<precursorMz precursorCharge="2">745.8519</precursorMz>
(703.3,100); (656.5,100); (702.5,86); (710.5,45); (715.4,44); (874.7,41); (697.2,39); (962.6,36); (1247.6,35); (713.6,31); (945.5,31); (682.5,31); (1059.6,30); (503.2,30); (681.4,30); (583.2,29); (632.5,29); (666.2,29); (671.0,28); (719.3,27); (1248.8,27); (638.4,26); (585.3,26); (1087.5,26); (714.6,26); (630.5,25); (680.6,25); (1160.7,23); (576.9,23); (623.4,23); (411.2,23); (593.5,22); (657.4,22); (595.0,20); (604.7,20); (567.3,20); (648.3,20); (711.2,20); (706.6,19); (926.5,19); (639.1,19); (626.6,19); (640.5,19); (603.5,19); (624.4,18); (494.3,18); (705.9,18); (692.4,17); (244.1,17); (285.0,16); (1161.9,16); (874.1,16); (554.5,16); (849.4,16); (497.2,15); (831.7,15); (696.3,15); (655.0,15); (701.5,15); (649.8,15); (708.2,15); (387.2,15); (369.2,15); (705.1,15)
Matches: {"DQSTNAELEVQEK": "very likely"}
Elemental formula: C60H99N17O27 | Theoretical neutral mass: 1489.6896 Da | Precursor error: -0.3 ppm | Intensity explained: 18% | Bond coverage: 8 of 12 | Source protein: eRF1/Pelota-like N-terminal domain-containing protein (CFC21_053488, A0A9R1K7Y7) | Residues: 360-372 | Precursor neutral mass: 1489.689 Da | Order not shown by the fragments: D1-Q2, E7-L8, Q11-K13
Identified fragments:
(703.3,100) unassigned; (656.5,100) unassigned; (702.5,86) unassigned; (710.5,45) unassigned; (715.4,44) unassigned; (874.7,41) y7; (697.2,39) unassigned; (962.6,36) unassigned; (1247.6,35) y11; (713.6,31) unassigned; (945.5,31) y8; (682.5,31) unassigned; (1059.6,30) y9; (503.2,30) y4; (681.4,30) unassigned; (583.2,29) unassigned; (632.5,29) y5; (666.2,29) unassigned; (671.0,28) unassigned; (719.3,27) unassigned; (1248.8,27) y11 M+1; (638.4,26) unassigned; (585.3,26) unassigned; (1087.5,26) b10; (714.6,26) unassigned; (630.5,25) unassigned; (680.6,25) unassigned; (1160.7,23) y10; (576.9,23) unassigned; (623.4,23) unassigned; (411.2,23) unassigned; (593.5,22) unassigned; (657.4,22) unassigned; (595.0,20) unassigned; (604.7,20) unassigned; (567.3,20) unassigned; (648.3,20) unassigned; (711.2,20) unassigned; (706.6,19) unassigned; (926.5,19) unassigned; (639.1,19) unassigned; (626.6,19) unassigned; (640.5,19) unassigned; (603.5,19) unassigned; (624.4,18) unassigned; (494.3,18) unassigned; (705.9,18) unassigned; (692.4,17) unassigned; (244.1,17) b2; (285.0,16) unassigned; (1161.9,16) unassigned; (874.1,16) unassigned; (554.5,16) unassigned; (849.4,16) unassigned; (497.2,15) unassigned; (831.7,15) unassigned; (696.3,15) unassigned; (655.0,15) unassigned; (701.5,15) unassigned; (649.8,15) unassigned; (708.2,15) unassigned; (387.2,15) y3-NH3; (369.2,15) unassigned; (705.1,15) unassigned

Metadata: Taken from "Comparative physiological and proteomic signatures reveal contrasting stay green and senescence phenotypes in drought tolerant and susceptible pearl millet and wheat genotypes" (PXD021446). The study covers Triticum aestivum and [Pennisetum] glaucum subsp. monodii. SDS/phenol protein extraction, SDS-PAGE pre-fractionation, in-gel trypsin digestion; 1 µg peptides on EASY-Spray C18 50 cm column, 90 min gradient, nESI-MS/MS on LTQ Orbitrap Elite, top-20 CID data-dependent acquisition; NSAF label-free quantification. The sample: extract: total protein, SDS-PAGE pre-fractionated, in-gel tryptic digest. The digesting enzyme was trypsin. The spectra come from LTQ Orbitrap Elite, and fragmentation was by CID. Fragments were measured at unit resolution, so match them within 0.5 m/z.